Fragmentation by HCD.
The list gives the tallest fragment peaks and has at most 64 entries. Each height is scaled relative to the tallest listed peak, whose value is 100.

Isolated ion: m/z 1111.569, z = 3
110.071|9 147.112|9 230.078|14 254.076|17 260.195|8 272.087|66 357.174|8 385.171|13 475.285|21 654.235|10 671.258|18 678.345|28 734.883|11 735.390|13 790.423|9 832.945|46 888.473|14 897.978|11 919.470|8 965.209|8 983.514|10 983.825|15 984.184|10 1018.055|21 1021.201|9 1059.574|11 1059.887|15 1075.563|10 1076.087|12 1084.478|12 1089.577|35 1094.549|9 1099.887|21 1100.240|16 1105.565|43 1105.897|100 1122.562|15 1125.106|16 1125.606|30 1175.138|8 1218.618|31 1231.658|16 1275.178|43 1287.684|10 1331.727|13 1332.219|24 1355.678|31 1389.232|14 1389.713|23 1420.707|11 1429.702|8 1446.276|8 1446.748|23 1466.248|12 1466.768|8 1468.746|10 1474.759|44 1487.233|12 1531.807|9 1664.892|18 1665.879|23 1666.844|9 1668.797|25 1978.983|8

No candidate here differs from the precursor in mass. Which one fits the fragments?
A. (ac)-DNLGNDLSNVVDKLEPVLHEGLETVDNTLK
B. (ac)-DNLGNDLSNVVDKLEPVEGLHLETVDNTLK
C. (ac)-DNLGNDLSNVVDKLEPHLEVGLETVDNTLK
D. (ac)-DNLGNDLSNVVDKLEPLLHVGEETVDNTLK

(ac)-DNLGNDLSNVVDKLEPVLHEGLETVDNTLK, candidate A.

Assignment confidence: very strong
Annotated peaks: 110.071 H immonium; 147.112 y1; 230.078 int ND; 254.076 b2-H2O; 260.195 y2; 272.087 b2; 357.174 a3; 385.171 b3; 475.285 y4; 654.235 b6-NH3; 671.258 b6; 678.345 y12++; 734.883 y13++; 735.390 y13++ iso1; 790.423 y7; 832.945 y15++; 888.473 y16-H2O++; 919.470 y8; 983.514 y27+++; 1018.055 y18++; 1021.201 y28+++; 1075.563 y19++; 1084.478 b10; 1089.577 y10; 1105.565 prec-H2O+++; 1105.897 prec-NH3+++; 1122.562 b20++; 1125.106 y20++; 1125.606 y20++ iso1; 1218.618 y11; 1231.658 y22++; 1275.178 y23++; 1331.727 y24++; 1332.219 y24++ iso1; 1355.678 y12; 1389.232 y25++; 1420.707 b26-H2O++; 1429.702 b26++; 1446.276 y26++; 1466.248 y27-NH3++; 1468.746 y13; 1474.759 y27++; 1664.892 y15; 1666.844 prec++; 1668.797 b15